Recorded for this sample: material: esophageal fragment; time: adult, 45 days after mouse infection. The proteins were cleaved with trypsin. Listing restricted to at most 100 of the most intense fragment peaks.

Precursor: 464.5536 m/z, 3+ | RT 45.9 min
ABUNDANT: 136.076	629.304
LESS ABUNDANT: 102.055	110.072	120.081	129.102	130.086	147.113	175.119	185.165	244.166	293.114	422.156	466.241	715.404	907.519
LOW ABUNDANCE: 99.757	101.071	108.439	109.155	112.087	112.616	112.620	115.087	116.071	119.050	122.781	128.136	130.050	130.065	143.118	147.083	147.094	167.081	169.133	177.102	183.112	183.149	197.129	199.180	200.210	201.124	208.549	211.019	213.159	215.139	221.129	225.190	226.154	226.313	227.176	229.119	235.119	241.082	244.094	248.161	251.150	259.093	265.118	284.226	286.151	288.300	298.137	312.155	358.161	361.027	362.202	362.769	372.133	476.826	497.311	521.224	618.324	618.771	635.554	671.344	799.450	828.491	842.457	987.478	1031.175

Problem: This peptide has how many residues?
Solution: A total of 10 residues.

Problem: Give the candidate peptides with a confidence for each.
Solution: YEEVELYYQR
Chance of being right: 99%

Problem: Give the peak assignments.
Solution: {"imm(Y)": 136.076, "y4": 629.304, "y3": 466.241, "y1": 175.119, "b2": 293.114, "b3": 422.156, "imm(E)": 102.055, "a2": 265.118, "EEV internal": 358.161, "imm(Q)": 101.071, "y2-17": 286.151, "b4": 521.224, "imm(R-17)": 112.087}

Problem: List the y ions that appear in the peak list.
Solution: y1, y3 and y4.

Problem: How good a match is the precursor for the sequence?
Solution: Referenced to the computed m/z of 464.5541, the error is -1.1 ppm.

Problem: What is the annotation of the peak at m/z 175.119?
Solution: The signal at m/z 175.119 corresponds to y1, namely the last residue (R), charge 1+.